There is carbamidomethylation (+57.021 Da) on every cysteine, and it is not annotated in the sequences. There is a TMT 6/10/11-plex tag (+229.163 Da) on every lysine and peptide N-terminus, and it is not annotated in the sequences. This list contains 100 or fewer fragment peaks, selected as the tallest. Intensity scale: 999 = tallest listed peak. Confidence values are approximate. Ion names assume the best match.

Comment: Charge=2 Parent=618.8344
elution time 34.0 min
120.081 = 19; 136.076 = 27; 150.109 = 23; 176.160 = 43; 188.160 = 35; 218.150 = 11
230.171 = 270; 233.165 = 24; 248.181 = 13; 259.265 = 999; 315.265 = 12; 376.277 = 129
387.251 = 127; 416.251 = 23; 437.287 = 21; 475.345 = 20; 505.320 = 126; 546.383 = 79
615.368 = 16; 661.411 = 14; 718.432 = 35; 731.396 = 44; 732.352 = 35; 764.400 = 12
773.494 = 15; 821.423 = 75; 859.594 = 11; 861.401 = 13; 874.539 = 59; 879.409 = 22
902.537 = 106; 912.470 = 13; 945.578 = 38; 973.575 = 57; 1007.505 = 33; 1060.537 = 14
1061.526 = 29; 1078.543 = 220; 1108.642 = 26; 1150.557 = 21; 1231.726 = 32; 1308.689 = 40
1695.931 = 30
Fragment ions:
y1 +K	376.277
y2 +E	505.320
y5 +GSD	764.400
y6 +G	821.423
b1 +W	416.251
b5	732.352
b6 +E	861.401
cleaved tag	230.171
Candidate: WGGSDEK (high, 90%)
Mods: only the fixed ones | Formula: C49[13C]8H87N11[15N]2O17 | Calculated monoisotopic mass: 1235.6552 Da | Intensity explained: 23% | Measured neutral mass: 1235.654 Da | Residues whose order the peaks leave open: G3-D5

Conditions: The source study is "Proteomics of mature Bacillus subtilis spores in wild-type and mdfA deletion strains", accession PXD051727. The origin of the sample is Bacillus subtilis PY79. The sample: strain: PY79; material: mature spores; extract: high pH reversed-phase peptide fraction; fraction: 3. Protease for the digest: trypsin. Instrument | Orbitrap Fusion.